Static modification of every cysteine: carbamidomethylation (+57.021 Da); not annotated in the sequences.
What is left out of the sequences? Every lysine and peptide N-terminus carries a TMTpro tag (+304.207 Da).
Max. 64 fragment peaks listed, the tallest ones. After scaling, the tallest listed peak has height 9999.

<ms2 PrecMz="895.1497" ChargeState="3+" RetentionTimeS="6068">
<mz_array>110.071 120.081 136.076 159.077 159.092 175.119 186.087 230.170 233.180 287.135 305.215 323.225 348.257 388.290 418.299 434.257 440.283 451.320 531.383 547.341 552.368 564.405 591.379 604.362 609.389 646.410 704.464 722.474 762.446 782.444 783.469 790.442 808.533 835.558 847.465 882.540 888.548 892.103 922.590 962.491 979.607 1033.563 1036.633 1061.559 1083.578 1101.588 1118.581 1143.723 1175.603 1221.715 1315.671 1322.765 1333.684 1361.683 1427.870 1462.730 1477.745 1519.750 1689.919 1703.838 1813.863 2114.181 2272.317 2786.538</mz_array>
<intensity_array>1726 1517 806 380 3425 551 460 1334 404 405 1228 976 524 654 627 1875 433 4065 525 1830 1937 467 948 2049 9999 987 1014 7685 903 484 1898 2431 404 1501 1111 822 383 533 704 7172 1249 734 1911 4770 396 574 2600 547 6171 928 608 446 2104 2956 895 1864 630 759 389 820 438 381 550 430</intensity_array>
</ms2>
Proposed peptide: EIGWGDVGGWTGQGGSILGTK (99%)
Chemical formula: C108[13C]14H189N27[15N]4O36
Calculated monoisotopic mass: 2682.4263 Da
Mass error: +0.4 ppm
Matched intensity: 77%
Bonds covered: 20 of 20
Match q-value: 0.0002
From protein: ATP-dependent 6-phosphofructokinase, platelet type (Pfkp, P47860)
Neutral mass: 2682.427 Da
Fragment assignments:
int TG	159.077
W immonium	159.092
int GQ	186.087
int TGQ	287.135
whole tag	305.215
b1	434.257
y1	451.320
b2	547.341
y2	552.368
y3-H2O	591.379
b3	604.362
y3	609.389
y4-H2O	704.464
y4	722.474
a4	762.446
b4	790.442
y5	835.558
b5	847.465
y6	922.590
b6	962.491
y7	979.607
a7	1033.563
y8	1036.633
b7	1061.559
b8	1118.581
b9	1175.603
y10	1221.715
y11	1322.765
a10	1333.684
b10	1361.683
b11	1462.730
b12	1519.750

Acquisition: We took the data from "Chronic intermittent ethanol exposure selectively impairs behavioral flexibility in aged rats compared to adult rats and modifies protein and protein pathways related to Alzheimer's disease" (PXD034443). In terms of species, the sample is from Rattus norvegicus. Sample details: material: hippocampus; time: young adult (8 weeks old at start); tmt mix: ethanol gavage and water gavage rats; fraction: 8. The sample was digested using trypsin. Mass spectrometer: Q Exactive HF.